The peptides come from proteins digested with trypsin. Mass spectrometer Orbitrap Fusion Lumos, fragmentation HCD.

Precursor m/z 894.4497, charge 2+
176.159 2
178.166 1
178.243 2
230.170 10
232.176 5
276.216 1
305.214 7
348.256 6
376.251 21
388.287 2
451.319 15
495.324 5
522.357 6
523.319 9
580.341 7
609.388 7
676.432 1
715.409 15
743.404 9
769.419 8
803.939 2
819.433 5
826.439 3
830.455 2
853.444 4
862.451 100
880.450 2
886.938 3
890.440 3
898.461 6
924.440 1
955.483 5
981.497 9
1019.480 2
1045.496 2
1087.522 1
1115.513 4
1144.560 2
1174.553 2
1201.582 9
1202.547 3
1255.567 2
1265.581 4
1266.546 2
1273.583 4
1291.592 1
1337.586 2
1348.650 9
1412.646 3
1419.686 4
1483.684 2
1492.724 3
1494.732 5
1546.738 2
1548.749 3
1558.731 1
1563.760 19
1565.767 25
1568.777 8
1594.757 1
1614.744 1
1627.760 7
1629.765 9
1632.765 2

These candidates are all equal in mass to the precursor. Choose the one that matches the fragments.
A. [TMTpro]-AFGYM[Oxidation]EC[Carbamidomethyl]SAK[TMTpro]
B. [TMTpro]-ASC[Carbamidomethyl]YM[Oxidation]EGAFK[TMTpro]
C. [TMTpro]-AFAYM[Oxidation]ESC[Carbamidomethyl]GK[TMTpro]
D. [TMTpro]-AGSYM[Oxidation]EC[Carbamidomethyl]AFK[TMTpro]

It is A, [TMTpro]-AFGYM[Oxidation]EC[Carbamidomethyl]SAK[TMTpro]. The matched b and y ions number 16 for A, 4 for B, 6 for C and 4 for D.

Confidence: 0.99
Annotation: 305.214 = whole tag, 348.256 = a1, 376.251 = b1, 451.319 = y1, 495.324 = a2, 522.357 = y2, 523.319 = b2, 580.341 = b3, 609.388 = y3, 715.409 = a4, 743.404 = b4, 769.419 = y4, 826.439 = b5-64, 862.451 = p-64(2+), 880.450 = y5-18, 890.440 = b5, 898.461 = y5, 955.483 = b6-64, 981.497 = y6-64, 1019.480 = b6, 1045.496 = y6, 1115.513 = b7-64, 1144.560 = y7-64, 1201.582 = y8-64, 1202.547 = b8-64, 1265.581 = y8, 1266.546 = b8, 1273.583 = b9-64, 1337.586 = b9, 1348.650 = y9-64, 1412.646 = y9